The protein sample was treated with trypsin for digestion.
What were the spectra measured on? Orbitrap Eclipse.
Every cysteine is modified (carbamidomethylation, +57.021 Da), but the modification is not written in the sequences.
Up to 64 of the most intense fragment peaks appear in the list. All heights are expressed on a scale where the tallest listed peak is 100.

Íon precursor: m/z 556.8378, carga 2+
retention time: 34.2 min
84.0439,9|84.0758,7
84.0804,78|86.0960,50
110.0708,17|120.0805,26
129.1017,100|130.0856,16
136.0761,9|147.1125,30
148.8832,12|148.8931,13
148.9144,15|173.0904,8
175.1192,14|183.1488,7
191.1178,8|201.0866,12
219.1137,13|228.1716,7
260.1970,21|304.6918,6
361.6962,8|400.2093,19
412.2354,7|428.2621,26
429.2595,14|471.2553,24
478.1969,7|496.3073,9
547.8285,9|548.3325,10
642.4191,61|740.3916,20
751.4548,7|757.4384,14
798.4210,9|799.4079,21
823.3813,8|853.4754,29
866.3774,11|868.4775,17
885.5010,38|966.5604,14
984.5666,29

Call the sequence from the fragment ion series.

The precursor at m/z 556.8378 with charge 2+ has a neutral mass of 1111.661 Da.

The y series is read from the C-terminus and starts from water plus a proton (19.018):
y1 147.1125: +128.0947 = K
y2 260.1970: +113.0845 = L/I
y(n) 642.4191: +382.2221 = unidentified residues
y(n) 757.4384: +115.0193 = D
y(n) 885.5010: +128.0626 = Q
y(n) 984.5666: +99.0656 = V
Beyond the last y ion, up to the whole peptide (MH+): 128.10 = K

Reading from the N-terminal end, the b series starts at a proton (1.007):
b2 228.1716: +227.1643 = a gap consistent with K + V
b4 471.2553: +243.0837 = a gap consistent with D + Q, or E + N, or G + W
b(n) 740.3916: +269.1363 = unidentified residues
b(n) 853.4754: +113.0838 = L/I
b(n) 966.5604: +113.0850 = L/I
MH+ - H2O - last b ion: 128.10 = K

Sequence with mass gaps: KVQD[269.1363 Da]LLK. Each L may be isoleucine.

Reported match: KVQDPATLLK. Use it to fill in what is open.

PAT accounts for the 269.1363 gap (calc. 269.138).
The peptide's calculated mass is 1111.660 Da.

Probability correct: 99%
Fragment assignments:
  84.04 imm. Q-NH3
  84.08 imm. K-NH3
  86.10 imm. L/I
  129.10 y1-H2O
  130.09 y1-NH3
  147.11 y1
  173.09 int. AT
  228.17 b2
  260.20 y2
  361.70 b7-H2O 2+
  471.26 b4
  547.83 parent-H2O 2+
  548.33 parent-H2O 2+ isotope
  642.42 y6
  740.39 b7
  757.44 y7
  853.48 b8
  868.48 y8-NH3
  885.50 y8
  966.56 b9
  984.57 y9